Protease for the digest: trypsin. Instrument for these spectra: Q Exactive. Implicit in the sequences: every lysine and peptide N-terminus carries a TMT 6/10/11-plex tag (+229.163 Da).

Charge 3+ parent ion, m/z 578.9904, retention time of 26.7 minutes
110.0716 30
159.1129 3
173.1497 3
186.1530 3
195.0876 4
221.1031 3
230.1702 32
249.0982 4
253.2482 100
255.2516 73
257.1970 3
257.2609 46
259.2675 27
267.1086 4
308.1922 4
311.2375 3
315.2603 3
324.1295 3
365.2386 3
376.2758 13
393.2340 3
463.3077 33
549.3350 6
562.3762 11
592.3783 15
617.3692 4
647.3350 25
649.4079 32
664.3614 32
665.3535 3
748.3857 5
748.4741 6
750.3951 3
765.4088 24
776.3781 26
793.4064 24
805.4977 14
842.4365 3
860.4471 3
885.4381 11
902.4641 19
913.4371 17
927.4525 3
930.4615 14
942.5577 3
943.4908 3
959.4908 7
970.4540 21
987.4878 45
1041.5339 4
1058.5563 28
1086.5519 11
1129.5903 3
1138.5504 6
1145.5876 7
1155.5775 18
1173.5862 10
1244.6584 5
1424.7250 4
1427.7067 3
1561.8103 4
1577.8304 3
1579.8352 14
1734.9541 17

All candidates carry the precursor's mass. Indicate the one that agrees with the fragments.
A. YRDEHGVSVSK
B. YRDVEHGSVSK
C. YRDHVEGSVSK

Answer: A
How many b and y ions match? 15 for A, 9 for B and 9 for C.

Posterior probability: 0.99
Peaks accounted for: y1 376.2758 | y2 463.3077 | y3 562.3762 | y4 649.4079 | y5 748.4741 | y6 805.4977 | y7 942.5577 | b1 393.2340 | b2 549.3350 | b3 664.3614 | b4 793.4064 | b5 930.4615 | b6 987.4878 | b7 1086.5519 | b8 1173.5862 | b3-NH3 647.3350 | b4-NH3 776.3781 | b5-NH3 913.4371 | b6-NH3 970.4540 | b8-H2O 1155.5775 | a1 365.2386 | a4 765.4088 | a5 902.4641 | a6 959.4908 | a7 1058.5563 | a8 1145.5876 | precursor 1734.9541 | internal-HG 195.0876 | internal-EH-H2O 249.0982 | internal-EH 267.1086 | internal-EHG 324.1295 | imm(H) 110.0716 | whole tag 230.1702